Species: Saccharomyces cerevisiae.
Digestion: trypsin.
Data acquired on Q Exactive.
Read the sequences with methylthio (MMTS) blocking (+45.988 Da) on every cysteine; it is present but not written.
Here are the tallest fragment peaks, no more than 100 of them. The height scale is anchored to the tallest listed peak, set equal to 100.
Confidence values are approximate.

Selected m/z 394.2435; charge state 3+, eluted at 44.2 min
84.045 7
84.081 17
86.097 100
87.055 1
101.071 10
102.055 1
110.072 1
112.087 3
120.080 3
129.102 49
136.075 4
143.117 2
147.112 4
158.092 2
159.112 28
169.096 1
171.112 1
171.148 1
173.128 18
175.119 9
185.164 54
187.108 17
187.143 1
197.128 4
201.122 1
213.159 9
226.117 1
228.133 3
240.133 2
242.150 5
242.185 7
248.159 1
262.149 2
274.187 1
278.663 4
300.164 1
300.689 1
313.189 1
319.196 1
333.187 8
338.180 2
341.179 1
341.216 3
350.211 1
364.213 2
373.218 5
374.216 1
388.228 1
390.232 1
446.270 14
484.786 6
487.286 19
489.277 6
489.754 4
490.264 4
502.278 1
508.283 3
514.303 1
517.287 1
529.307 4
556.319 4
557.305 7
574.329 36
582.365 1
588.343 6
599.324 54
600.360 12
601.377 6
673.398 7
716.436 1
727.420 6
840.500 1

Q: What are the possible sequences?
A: VIGALKPQQAR - 99%

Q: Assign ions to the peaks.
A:
175.119  y_1
374.216  y_3
502.278  y_4
599.324  y_5
300.164  y_5^2
727.420  y_6
364.213  y_6^2
840.500  y_7
484.786  y_9^2
213.159  b_2
341.216  b_4
158.092  y_1-17
185.164  a_2
242.185  a_3
143.117  internal IG-28
171.112  internal IG
226.117  internal PQ
242.150  internal IGA
84.045  imm Q-17
84.081  imm K-17
86.097  imm L/I
101.071  imm Q
112.087  imm R-17

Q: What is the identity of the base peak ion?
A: m/z 86.097 corresponds to imm L/I, i.e. the immonium ion of leucine or isoleucine.

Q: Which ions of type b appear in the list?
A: b2 and b4.